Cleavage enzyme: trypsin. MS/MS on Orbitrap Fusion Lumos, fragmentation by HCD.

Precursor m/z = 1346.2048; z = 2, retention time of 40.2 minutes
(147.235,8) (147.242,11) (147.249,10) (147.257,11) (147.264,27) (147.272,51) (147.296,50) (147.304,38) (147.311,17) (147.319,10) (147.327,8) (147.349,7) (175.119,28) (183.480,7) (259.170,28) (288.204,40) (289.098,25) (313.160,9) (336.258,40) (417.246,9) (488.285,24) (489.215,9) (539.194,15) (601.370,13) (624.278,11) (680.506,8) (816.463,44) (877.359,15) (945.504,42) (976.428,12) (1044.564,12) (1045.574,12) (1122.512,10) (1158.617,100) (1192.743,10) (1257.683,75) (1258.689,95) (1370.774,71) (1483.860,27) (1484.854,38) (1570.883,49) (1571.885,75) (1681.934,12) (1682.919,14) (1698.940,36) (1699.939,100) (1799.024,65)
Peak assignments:
1158.617  y10
1258.689  y11 M+1
1571.885  y14 M+1
1257.683  y11
1370.774  y12
1570.883  y14
816.463  y7
945.504  y8
288.204  y2
1484.854  y13 M+1
1698.940  y15
175.119  y1
1483.860  y13
289.098  internal C[+57.0215]Q
488.285  y4
539.194  b4
877.359  b7-NH3
601.370  y5
976.428  b8-NH3
1045.574  y9 M+1
1044.564  y9
1681.934  y15-NH3
489.215  internal SC[+57.0215]QL
417.246  y3
Best candidate: YSC[+57.0215]QLNQVQSLIVNVESQLAEIR, 99%
Mods: carbamidomethylation on C3 | Formula: C115H191N33O39S | Calculated mass: 2690.3698 Da | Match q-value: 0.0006 | Neutral mass: 2690.395 Da | Order taken from the database: Y1-Q4, L5-V8, S17-Q18